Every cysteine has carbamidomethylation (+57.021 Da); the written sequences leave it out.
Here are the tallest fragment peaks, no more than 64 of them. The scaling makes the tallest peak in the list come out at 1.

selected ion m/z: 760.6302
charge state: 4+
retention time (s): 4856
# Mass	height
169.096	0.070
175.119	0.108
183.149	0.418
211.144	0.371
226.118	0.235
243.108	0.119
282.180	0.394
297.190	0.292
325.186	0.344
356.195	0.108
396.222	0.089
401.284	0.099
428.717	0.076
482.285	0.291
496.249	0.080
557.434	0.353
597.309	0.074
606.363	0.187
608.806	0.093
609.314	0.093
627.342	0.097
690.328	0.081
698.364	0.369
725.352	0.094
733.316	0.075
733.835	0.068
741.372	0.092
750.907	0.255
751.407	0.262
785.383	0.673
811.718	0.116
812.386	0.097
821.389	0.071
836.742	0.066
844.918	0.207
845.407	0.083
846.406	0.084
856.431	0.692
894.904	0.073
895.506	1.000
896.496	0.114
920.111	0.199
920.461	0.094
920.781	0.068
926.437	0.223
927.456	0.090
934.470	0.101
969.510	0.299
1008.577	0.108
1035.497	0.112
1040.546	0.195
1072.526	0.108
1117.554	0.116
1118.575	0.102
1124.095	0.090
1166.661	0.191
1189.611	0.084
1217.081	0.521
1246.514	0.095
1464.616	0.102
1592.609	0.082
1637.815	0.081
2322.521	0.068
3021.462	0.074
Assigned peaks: 175.119 (y1), 482.285 (y4), 597.309 (y5), 698.364 (y6), 785.383 (y7), 856.431 (y8), 428.717 (y8++), 969.510 (y9), 1040.546 (y10), 1217.081 (y22++), 811.718 (y22+++), 211.144 (b2), 282.180 (b3), 606.363 (b7), 934.470 (b10), 844.918 (b17++), 926.437 (b18++), 1035.497 (b20++), 927.456 (y17-NH3++), 1118.575 (b22-H2O++), 183.149 (a2), 169.096 (int. AP), 226.118 (int. PAG), 325.186 (int. PAGV)
Candidate: PLAPAGVPCAFSPHSQAYFALASTDGHLR isolated at M+1 - 0.90
Molecular formula: C137H204N38O39S
Cleavages seen: 14 of 28
Species: Homo sapiens
Precursor neutral mass: 3038.492 Da (M+1 peak)
Order taken from the database: P1-L2, P4-V7, P8-A10, F11-A17, G26-L28

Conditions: Taxon: Homo sapiens. Conditions of this sample: strain: NB4; material: cells; medium: RPMI-1640; method: label-free nanoLC-MS/MS, Q Exactive, Top10 HCD. Ions fragmented via HCD.